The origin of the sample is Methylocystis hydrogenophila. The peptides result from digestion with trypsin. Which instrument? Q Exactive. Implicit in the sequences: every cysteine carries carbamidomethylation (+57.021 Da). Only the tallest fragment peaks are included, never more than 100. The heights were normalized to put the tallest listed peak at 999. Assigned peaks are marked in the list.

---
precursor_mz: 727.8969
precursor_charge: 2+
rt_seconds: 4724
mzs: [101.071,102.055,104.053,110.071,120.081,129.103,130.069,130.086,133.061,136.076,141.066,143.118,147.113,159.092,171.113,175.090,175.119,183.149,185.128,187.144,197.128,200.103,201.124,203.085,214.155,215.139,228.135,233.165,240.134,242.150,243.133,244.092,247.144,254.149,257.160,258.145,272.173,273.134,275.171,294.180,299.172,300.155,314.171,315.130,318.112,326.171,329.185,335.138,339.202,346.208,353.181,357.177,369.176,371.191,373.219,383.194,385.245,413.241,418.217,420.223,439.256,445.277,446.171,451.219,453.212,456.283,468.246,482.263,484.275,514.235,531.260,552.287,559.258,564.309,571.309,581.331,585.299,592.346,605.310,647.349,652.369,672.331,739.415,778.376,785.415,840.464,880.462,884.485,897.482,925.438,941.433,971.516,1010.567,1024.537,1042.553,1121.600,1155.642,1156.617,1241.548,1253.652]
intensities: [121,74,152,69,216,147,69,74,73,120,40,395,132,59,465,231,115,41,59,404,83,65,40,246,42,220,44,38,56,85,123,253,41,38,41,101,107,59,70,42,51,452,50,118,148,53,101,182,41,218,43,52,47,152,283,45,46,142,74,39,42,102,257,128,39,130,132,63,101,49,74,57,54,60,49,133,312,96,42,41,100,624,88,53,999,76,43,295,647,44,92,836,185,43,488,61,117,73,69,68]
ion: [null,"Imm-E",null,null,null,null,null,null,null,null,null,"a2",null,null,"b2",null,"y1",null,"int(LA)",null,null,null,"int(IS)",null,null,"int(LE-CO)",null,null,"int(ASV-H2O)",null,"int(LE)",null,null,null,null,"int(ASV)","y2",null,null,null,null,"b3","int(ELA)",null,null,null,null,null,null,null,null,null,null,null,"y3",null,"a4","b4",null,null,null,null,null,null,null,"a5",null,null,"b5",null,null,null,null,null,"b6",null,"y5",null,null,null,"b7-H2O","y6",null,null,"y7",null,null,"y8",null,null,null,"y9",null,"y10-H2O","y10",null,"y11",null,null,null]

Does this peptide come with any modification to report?
No, nothing to report.

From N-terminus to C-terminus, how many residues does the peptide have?
The peptide has 14 residues.

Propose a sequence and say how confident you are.
GLELASVISPDTPR (confidence 99%)

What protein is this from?
histidine kinase (F7D13_12965, A0ABX6EJB6, Methylocystis rosea), residues 160 to 173.

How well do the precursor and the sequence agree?
Using the theoretical m/z of 727.8961, one obtains an error of +1.1 ppm.

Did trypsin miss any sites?
Count: 0.